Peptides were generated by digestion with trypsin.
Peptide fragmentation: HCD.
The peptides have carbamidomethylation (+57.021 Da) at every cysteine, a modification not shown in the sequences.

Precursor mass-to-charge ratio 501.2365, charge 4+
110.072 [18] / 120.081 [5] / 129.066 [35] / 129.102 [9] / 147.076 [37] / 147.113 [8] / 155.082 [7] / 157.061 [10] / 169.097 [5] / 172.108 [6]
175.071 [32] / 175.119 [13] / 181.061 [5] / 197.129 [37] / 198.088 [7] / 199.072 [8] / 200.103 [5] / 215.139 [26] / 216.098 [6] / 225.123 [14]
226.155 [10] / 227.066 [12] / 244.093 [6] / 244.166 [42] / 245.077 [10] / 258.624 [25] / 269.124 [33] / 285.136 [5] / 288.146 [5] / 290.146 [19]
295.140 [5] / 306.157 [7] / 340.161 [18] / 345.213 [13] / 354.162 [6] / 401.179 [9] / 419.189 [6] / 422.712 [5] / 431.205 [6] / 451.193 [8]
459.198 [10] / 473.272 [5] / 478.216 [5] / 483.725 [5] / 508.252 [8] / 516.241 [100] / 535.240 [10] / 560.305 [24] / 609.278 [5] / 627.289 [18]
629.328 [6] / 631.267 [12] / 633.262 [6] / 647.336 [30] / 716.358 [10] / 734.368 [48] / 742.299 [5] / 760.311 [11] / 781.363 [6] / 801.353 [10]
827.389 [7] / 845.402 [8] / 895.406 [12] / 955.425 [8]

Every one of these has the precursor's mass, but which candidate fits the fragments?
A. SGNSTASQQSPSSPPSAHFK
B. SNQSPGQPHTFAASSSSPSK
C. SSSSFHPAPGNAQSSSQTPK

The answer is SSSSFHPAPGNAQSSSQTPK, option C. A count of matched b and y ions gives 1 for A, 3 for B and 14 for C.

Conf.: 0.99
Ion assignments: y7 at 734.37, y2 at 244.17, a2 at 147.08, internal PGN at 269.12, b2 at 175.07, y6 at 647.34, y5 at 560.31, internal APGN at 340.16, imm(H) at 110.07, y3 at 345.21, b2-H2O at 157.06, b8 at 801.35, b11++ at 535.24, y2-H2O at 226.16, internal SSFH at 459.20, y7-H2O at 716.36, y1-H2O at 129.10, b8++ at 401.18, internal PAPGNA at 508.25, b10 at 955.43, y1 at 147.11, y8-NH3 at 845.40, internal HPA at 306.16, b3-H2O at 244.09, b6 at 633.26, y6-H2O at 629.33, imm(F) at 120.08, y4 at 473.27, b10++ at 478.22, y8-H2O++ at 422.71